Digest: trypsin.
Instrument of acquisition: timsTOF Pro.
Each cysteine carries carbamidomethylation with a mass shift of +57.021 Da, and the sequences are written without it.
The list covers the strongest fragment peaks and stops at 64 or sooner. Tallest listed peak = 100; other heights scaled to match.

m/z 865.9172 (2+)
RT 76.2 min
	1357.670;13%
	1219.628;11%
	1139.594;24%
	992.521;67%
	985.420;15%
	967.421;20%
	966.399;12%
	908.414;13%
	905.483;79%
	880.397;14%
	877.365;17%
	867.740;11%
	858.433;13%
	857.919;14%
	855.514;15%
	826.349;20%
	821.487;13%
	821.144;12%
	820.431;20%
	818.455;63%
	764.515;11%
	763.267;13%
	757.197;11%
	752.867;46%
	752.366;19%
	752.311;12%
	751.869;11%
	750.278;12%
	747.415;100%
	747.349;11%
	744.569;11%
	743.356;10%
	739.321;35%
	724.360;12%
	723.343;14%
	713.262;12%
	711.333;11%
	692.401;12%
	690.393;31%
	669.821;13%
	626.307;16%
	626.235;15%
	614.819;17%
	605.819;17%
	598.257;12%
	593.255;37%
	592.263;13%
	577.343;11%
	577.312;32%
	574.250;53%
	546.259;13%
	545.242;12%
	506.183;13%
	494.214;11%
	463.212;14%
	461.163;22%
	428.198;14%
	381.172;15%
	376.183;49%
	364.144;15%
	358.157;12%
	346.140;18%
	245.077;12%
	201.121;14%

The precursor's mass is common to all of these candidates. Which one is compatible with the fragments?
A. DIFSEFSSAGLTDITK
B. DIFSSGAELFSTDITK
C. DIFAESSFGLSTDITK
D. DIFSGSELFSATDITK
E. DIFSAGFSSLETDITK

Candidate A: DIFSEFSSAGLTDITK.

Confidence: 0.99
Matched peaks: a2 = 201.121, int(FSE) = 364.144, b3 = 376.183, b4 = 463.212, b5-18 = 574.250, y5 = 577.312, b5 = 592.263, y12-17^2+ = 626.307, y13-17^2+ = 669.821, y6 = 690.393, b6 = 739.321, y14-17^2+ = 743.356, y7 = 747.415, y14^2+ = 751.869, y14^2+ M+1 = 752.366, y8 = 818.455, b7 = 826.349, y9 = 905.483, b9-18 = 966.399, y10 = 992.521, y11 = 1139.594